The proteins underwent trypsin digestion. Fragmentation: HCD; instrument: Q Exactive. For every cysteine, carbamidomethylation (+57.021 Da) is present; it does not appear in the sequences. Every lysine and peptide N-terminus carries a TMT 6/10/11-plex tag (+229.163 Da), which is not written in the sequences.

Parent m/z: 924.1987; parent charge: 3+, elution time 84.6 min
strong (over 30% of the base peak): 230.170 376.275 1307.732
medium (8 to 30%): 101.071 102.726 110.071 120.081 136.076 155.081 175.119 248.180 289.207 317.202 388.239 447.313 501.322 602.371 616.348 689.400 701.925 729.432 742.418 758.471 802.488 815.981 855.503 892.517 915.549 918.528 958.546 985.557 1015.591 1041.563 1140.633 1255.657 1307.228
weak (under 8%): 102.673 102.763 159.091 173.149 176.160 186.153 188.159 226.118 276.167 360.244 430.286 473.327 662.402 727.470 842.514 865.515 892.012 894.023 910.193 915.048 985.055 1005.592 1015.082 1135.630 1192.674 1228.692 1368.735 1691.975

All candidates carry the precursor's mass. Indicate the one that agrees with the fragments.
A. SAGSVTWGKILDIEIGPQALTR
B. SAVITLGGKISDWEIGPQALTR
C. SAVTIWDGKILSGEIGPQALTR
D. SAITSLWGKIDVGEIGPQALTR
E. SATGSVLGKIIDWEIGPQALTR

D, that is, SAITSLWGKIDVGEIGPQALTR. b and y ions matched to peaks: 9 for A, 9 for B, 11 for C, 24 for D and 9 for E.

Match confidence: 0.99
Fragment annotation: 101.071 [Q immonium] | 155.081 [GP internal] | 159.091 [W immonium] | 175.119 [y1] | 226.118 [PQ internal] | 230.170 [tag ion] | 276.167 [y2] | 289.207 [a1] | 317.202 [b1] | 360.244 [a2] | 388.239 [b2] | 473.327 [a3] | 501.322 [b3] | 602.371 [b4] | 689.400 [b5] | 701.925 [b9²⁺] | 742.418 [y7] | 758.471 [b10²⁺] | 802.488 [b6] | 815.981 [b11²⁺] | 855.503 [y8] | 865.515 [b12²⁺] | 892.012 [y15²⁺] | 892.517 [y15²⁺ iso1] | 894.023 [b13²⁺] | 918.528 [precursor-NH3³⁺] | 958.546 [b14²⁺] | 985.055 [y16²⁺] | 985.557 [y16²⁺ iso1] | 1015.082 [b15²⁺] | 1015.591 [b15²⁺ iso1] | 1041.563 [y10] | 1135.630 [y19²⁺] | 1140.633 [y11] | 1255.657 [y12] | 1368.735 [y13]
Probably co-isolated: SIGELIQTLNTAK (2+), giving 376.275 [y1] | 430.286 [b2] | 447.313 [y2] | 616.348 [b4] | 662.402 [y4] | 729.432 [b5] | 842.514 [b6]